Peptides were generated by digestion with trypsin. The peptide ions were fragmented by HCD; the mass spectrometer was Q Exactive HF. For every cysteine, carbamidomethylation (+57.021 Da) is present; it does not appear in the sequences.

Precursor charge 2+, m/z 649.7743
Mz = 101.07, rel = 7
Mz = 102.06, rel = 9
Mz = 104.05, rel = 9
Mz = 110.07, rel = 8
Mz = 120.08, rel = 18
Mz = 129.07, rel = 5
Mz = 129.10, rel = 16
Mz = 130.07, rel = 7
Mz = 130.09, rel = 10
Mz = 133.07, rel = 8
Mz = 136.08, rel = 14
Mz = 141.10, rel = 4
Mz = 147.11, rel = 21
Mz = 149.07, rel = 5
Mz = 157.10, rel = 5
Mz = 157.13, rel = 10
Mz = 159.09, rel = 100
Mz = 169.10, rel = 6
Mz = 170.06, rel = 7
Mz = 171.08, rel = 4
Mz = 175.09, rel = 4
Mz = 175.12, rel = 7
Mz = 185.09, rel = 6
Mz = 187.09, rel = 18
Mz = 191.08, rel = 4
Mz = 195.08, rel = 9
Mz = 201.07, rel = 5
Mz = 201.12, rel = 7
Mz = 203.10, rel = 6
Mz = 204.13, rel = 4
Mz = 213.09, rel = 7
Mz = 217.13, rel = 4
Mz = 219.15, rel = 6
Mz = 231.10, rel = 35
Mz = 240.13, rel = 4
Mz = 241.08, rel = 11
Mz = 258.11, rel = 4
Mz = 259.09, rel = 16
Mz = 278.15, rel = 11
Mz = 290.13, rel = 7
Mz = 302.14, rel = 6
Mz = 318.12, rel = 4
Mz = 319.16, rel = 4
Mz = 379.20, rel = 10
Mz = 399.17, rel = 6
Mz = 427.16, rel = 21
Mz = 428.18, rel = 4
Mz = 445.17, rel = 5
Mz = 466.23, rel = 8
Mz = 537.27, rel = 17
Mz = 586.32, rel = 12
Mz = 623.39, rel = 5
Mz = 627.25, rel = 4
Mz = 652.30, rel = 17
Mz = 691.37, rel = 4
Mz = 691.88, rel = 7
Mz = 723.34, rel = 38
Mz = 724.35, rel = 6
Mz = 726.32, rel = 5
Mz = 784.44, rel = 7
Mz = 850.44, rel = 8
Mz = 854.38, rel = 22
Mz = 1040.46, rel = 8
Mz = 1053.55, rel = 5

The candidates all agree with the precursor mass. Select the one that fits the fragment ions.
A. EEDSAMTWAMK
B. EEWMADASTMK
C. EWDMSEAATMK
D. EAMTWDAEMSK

EEWMADASTMK, candidate B.

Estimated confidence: firm, 99%
Explained peaks: a1 102.06, immonium M 104.05, y1-H2O 129.10, y1-NH3 130.09, y1 147.11, immonium W 159.09, a2 231.10, b2-H2O 241.08, internal ADA 258.11, b2 259.09, y2 278.15, y3 379.20, b3-H2O 427.16, b3 445.17, y4 466.23, y5 537.27, y6 652.30, y7 723.34, y8 854.38, y9 1040.46